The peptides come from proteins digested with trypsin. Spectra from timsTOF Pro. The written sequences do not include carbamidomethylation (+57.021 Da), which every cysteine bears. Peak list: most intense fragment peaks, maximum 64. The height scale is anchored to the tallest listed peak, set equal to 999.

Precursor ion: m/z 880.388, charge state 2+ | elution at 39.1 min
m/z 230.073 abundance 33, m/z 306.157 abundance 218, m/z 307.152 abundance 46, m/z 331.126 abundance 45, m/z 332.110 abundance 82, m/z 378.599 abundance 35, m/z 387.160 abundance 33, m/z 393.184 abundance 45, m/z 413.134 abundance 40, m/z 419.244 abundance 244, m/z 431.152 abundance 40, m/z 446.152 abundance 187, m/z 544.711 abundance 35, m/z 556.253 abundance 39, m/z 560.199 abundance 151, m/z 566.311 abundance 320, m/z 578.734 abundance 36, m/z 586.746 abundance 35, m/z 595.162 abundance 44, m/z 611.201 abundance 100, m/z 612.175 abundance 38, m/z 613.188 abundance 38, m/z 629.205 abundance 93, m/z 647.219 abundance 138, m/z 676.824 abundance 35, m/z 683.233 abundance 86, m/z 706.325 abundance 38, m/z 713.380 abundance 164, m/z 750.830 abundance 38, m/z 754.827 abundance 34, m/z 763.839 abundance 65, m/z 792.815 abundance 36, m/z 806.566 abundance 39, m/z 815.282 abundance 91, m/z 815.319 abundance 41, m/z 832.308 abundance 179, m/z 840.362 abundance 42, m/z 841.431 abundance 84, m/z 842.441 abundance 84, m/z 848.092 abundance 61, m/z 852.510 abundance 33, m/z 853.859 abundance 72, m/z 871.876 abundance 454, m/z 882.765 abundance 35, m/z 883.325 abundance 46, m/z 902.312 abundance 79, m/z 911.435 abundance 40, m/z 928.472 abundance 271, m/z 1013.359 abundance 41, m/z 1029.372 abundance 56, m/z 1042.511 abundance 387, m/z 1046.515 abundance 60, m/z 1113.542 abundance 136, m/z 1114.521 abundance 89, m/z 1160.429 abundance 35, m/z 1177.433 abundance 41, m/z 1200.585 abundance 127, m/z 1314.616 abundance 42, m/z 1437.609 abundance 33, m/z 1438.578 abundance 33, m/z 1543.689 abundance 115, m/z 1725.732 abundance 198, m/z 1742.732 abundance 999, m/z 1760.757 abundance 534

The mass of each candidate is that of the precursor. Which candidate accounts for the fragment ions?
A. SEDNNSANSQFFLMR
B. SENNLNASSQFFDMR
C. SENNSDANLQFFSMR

Answer: A
Matched b and y ions by option: 16 for A, 3 for B and 8 for C.

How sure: very strong, 99%
Peaks accounted for: 306.157 [y2] | 332.110 [b3] | 387.160 [internal-NNSA] | 419.244 [y3] | 431.152 [internal-DNNS] | 446.152 [b4] | 560.199 [b5] | 566.311 [y4] | 629.205 [b6-H2O] | 647.219 [b6] | 706.325 [y12-NH3^2+] | 713.380 [y5] | 763.839 [y13-NH3^2+] | 815.282 [b8-NH3] | 832.308 [b8] | 841.431 [y6] | 842.441 [y6 isotope] | 871.876 [parent-NH3^2+] | 902.312 [b9-NH3] | 911.435 [y7-NH3] | 928.472 [y7] | 1029.372 [b10-H2O] | 1042.511 [y8] | 1113.542 [y9] | 1177.433 [b11-NH3] | 1200.585 [y10] | 1314.616 [y11] | 1437.609 [b13-NH3] | 1543.689 [y13]